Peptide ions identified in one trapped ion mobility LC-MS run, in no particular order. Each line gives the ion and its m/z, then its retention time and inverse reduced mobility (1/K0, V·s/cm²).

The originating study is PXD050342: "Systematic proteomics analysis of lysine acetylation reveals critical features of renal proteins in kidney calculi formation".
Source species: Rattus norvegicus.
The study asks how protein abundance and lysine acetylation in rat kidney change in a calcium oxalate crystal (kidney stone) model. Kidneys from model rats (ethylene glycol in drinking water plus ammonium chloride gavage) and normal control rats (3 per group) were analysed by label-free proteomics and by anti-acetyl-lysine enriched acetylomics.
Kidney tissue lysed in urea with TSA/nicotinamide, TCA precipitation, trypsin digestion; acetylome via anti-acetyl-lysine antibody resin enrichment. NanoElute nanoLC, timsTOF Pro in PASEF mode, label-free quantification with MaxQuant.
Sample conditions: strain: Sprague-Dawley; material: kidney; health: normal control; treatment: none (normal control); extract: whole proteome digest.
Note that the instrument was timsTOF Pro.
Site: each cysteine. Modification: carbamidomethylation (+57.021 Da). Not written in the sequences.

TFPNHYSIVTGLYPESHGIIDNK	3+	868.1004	59.2	1.087
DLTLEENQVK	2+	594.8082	30.1	0.930
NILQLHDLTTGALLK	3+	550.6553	70.1	0.859
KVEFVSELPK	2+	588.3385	36.5	0.973
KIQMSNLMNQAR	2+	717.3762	30.7	1.012
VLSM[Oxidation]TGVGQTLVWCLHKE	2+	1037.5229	59.9	1.303
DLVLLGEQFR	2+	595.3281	72.3	0.913
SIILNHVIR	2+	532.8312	35.1	0.906
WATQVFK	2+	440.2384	35.7	0.775
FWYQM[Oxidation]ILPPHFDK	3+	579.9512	72.9	0.850
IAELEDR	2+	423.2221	14.5	0.811
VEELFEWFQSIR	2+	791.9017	81.7	1.060
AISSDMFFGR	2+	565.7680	55.2	0.909
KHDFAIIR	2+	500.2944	17.8	0.858
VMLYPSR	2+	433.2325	27.5	0.807
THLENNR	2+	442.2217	4.9	0.787
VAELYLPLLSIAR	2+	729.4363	82.6	1.035
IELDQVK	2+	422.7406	23.8	0.785
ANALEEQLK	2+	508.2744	23.6	0.866
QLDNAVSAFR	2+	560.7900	35.2	0.888
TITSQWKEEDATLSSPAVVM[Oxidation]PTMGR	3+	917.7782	55.2	1.144
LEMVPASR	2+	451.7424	23.6	0.812
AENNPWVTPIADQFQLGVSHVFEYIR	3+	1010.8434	83.0	1.103
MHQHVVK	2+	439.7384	5.4	0.821
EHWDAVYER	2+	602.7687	23.3	0.922
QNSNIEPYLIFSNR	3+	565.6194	67.2	0.870
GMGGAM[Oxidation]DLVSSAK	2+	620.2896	37.6	0.945
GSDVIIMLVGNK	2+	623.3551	68.9	0.968
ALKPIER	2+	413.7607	9.1	0.818
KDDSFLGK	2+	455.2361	13.8	0.821
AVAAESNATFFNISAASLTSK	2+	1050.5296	72.9	1.247
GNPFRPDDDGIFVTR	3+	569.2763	50.4	0.804
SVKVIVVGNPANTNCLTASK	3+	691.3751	41.1	0.922
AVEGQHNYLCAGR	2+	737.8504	14.7	1.022
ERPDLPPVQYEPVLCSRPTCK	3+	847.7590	47.6	1.055
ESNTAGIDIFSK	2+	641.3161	48.1	0.954
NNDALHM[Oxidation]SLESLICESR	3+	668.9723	62.5	0.871
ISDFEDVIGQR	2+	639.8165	49.6	0.942
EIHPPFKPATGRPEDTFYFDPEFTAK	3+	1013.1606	62.2	1.103
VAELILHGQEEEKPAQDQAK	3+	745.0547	24.1	0.964
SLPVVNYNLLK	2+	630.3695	65.2	0.970
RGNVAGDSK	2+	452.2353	3.9	0.794
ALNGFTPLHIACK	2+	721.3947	50.9	1.043
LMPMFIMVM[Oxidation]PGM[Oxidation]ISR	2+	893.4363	80.7	1.131
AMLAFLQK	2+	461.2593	56.7	0.825
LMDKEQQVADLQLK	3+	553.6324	37.5	0.840
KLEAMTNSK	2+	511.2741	7.9	0.882
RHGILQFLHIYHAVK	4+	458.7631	43.7	0.794
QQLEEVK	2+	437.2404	10.1	0.828
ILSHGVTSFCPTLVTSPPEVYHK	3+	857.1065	57.8	1.026
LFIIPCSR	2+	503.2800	54.6	0.874
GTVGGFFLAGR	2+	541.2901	57.5	0.891
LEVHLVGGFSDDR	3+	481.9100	47.5	0.785
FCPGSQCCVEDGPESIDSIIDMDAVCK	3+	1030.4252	78.1	1.201
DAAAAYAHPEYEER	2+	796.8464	18.8	1.087
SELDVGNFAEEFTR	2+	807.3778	71.7	1.061
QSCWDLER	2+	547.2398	28.2	0.898
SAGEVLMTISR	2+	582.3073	44.8	0.913
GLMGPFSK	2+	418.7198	41.9	0.779
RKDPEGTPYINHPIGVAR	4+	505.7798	21.7	0.864
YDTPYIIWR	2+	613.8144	65.2	0.935
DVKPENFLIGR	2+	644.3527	48.5	0.961
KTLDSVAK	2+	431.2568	7.8	0.828